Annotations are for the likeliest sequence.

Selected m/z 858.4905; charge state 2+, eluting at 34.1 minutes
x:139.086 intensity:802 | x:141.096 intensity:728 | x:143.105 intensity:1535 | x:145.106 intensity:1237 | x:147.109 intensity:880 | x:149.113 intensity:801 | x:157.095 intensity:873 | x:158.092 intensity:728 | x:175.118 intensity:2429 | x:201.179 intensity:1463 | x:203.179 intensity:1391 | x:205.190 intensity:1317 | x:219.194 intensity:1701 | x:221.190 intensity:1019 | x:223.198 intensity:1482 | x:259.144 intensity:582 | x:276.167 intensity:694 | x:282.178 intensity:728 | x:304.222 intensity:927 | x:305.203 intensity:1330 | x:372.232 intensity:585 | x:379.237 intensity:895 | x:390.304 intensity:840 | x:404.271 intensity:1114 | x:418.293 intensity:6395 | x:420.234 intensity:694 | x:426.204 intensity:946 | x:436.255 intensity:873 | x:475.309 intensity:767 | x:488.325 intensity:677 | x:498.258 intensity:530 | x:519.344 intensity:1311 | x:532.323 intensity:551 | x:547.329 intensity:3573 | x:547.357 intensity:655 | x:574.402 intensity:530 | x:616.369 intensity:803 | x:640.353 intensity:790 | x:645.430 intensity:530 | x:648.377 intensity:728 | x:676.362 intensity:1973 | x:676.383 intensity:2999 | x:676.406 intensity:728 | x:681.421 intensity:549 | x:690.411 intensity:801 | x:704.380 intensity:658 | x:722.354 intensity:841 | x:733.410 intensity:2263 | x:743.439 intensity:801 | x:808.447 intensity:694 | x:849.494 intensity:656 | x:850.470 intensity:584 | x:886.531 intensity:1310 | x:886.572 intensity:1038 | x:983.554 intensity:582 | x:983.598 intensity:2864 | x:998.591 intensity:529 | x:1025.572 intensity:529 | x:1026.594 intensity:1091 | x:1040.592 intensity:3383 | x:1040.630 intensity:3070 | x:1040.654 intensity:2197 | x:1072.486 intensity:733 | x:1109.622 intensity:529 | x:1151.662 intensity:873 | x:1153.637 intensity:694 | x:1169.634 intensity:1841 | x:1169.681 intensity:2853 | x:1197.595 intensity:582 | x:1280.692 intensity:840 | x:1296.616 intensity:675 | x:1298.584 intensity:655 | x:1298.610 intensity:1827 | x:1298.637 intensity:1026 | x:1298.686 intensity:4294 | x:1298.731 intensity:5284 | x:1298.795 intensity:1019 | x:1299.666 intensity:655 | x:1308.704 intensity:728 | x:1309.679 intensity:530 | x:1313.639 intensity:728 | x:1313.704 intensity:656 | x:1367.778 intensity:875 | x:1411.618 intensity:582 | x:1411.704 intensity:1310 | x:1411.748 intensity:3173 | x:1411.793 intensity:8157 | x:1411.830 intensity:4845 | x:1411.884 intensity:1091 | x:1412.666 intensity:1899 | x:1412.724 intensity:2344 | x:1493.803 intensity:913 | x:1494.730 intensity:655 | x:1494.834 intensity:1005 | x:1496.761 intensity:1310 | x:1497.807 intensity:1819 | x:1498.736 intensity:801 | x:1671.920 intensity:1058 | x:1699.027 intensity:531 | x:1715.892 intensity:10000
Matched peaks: {"158.09": "y1-NH3", "175.12": "y1", "259.14": "y2-NH3", "276.17": "y2", "390.30": "a1", "418.29": "b1", "488.33": "y4", "519.34": "a2", "547.33": "b2", "648.38": "a3", "676.38": "b3", "690.41": "y6", "733.41": "b4", "849.49": "prec-H2O++", "886.53": "y8", "983.60": "y9", "1026.59": "b7", "1040.59": "y10", "1109.62": "b8-H2O", "1151.66": "y11-H2O", "1169.63": "y11", "1280.69": "y12-H2O", "1298.69": "y12"}
Match: (+304.21)-LEEGPPVTTVLTR
ID confidence: near certain
PTMs: an iTRAQ 8-plex tag on the N-terminus | Calculated monoisotopic mass: 1714.9772 Da | Bond coverage: 9 of 12 | Species: Felis catus | Measured neutral mass: 1714.966 Da | Order not fixed by the main ion series: P6-V7, V10-L11

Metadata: The biological source of the sample is Felis catus. Recorded for this sample: time: 7 days post-infection. The peptides result from digestion with trypsin. Source instrument: TripleTOF 5600.